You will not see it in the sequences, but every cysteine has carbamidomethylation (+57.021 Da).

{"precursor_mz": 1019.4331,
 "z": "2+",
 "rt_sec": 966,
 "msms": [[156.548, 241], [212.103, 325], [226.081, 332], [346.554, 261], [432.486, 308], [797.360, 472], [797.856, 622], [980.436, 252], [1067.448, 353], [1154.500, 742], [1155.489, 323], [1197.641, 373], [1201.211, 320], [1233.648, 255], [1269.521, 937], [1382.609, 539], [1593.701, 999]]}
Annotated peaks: 980.436 y9; 1067.448 y10; 1154.500 y11; 1269.521 y12; 1382.609 y13; 1593.701 y15; 797.360 y15^2; 226.081 b2-18; 212.103 NP internal; 797.856 y15^2 M+1
Possible peptides:
1. ENSNPNLDSSENSSESATR (probable)
Elemental formula: C77H124N26O39; Calculated monoisotopic mass: 2036.8519 Da; Matched intensity: 73%; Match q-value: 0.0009; Measured neutral mass: 2036.852 Da

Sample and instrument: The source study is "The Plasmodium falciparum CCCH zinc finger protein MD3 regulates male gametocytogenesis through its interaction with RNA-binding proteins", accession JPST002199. Recorded for this sample: organism: Plasmodium falciparum. Digested with trypsin. Ion dissociation was performed by HCD.